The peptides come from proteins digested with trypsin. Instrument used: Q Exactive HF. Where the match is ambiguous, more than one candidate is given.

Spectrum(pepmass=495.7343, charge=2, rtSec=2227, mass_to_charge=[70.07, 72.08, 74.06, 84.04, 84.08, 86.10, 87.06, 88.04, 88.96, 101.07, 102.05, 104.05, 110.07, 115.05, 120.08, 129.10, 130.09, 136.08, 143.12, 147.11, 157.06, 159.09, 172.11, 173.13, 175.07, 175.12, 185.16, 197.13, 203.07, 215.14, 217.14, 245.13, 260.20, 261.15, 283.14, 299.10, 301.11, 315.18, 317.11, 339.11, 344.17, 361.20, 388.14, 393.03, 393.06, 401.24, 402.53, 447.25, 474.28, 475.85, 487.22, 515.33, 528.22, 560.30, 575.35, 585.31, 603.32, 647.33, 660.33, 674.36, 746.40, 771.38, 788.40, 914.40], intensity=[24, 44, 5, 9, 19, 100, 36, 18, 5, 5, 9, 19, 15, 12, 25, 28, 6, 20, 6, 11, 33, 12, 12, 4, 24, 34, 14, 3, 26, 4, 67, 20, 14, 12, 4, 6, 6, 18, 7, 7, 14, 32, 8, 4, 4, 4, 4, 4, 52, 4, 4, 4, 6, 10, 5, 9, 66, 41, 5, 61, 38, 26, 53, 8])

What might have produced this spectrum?
SDNAEIWR
Match probability: 99%

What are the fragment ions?
84.04 is immonium E-H2O; 86.10 is immonium L/I; 87.06 is immonium N; 88.04 is immonium D; 102.05 is immonium E; 159.09 is immonium W; 175.07 is a2; 175.12 is y1; 203.07 is b2; 299.10 is b3-H2O; 301.11 is int DNA; 317.11 is b3; 344.17 is y2-NH3; 361.20 is y2; 388.14 is b4; 474.28 is y3; 487.22 is parent-NH3^2; 585.31 is y4-H2O; 603.32 is y4; 674.36 is y5; 771.38 is y6-NH3; 788.40 is y6

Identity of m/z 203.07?
Peak m/z 203.07 -> b2: the first 2 residues (SD), charge 1+.

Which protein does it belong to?
Putative ankyrin 2,3/unc44 (A0A3Q0KP19), residues 1146 to 1153; number of other genes with the same peptide: 1.